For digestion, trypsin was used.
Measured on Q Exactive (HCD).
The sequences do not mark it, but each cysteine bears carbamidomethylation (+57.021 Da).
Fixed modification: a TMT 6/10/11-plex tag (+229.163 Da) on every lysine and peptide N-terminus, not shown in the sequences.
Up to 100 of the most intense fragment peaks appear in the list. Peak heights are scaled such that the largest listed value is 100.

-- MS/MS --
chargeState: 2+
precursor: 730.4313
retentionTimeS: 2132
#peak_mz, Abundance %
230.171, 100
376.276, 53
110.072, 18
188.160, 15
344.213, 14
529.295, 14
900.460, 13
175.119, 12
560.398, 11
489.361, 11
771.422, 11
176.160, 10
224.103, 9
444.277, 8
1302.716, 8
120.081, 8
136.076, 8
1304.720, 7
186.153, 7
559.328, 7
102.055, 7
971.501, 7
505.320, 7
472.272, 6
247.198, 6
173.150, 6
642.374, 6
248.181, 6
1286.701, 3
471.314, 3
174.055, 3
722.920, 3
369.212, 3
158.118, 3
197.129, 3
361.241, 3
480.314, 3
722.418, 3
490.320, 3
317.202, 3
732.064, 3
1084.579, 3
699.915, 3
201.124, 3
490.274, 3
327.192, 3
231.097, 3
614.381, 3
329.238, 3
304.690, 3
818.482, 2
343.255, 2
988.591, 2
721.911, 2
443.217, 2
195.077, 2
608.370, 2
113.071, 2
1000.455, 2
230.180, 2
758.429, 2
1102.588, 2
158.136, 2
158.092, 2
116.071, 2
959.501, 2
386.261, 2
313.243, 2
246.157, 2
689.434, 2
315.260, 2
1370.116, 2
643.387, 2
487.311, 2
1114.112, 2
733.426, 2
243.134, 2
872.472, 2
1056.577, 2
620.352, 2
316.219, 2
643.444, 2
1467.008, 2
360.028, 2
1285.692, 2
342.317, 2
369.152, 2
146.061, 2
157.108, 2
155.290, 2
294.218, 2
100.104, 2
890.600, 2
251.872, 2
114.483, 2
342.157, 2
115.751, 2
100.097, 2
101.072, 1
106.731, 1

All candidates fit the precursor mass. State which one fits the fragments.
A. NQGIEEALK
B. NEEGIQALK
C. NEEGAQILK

A, sequence NQGIEEALK. Matched b and y ions: 14 for A, 7 for B and 5 for C.

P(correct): 99%
Matched peaks:
376.276	y1+
489.361	y2+
560.398	y3+
689.434	y4+
818.482	y5+
988.591	y7+
344.213	b1+
472.272	b2+
529.295	b3+
642.374	b4+
771.422	b5+
900.460	b6+
971.501	b7+
1084.579	b8+
316.219	a1+
444.277	a2+
614.381	a4+
872.472	a6+
721.911	p-NH3++
443.217	int. IEEA
101.072	immonium Q
102.055	immonium E
230.171	cleaved tag
722.418	p-NH3++ iso1
722.920	p-NH3++ iso2